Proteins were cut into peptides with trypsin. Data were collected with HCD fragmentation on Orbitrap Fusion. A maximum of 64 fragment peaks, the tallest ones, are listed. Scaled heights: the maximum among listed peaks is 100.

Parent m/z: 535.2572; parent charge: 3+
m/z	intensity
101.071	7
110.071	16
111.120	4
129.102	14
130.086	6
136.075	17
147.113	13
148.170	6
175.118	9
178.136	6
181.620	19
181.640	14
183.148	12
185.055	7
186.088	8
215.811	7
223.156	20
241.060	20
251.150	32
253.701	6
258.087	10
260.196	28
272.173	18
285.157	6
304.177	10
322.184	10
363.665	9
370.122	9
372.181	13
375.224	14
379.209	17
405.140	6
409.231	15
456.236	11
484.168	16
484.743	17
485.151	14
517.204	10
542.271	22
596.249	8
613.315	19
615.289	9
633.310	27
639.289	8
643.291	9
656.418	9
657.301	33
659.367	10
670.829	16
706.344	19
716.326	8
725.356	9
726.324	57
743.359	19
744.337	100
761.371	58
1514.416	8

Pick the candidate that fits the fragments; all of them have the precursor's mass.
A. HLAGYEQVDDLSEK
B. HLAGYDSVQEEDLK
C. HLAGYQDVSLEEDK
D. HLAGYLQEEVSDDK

The answer is B. b and y ions matched: 5 for A, 11 for B, 6 for C and 5 for D.

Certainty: near certain, 99%
Peaks accounted for:
147.113 → y1 +K
260.196 → y2 +L
375.224 → y3 +D
633.310 → y5 +EE
761.371 → y6 +Q
251.150 → b2 +HL
322.184 → b3 +A
379.209 → b4 +G
542.271 → b5 +Y
657.301 → b6 +D
744.337 → b7 +S
129.102 → y1-H2O
130.086 → y1-NH3
743.359 → y6-H2O
372.181 → y6-H2O²⁺
304.177 → b3-H2O
639.289 → b6-H2O
726.324 → b7-H2O
363.665 → b7-H2O²⁺
223.156 → a2
101.071 → immonium Q
110.071 → immonium H
136.075 → immonium Y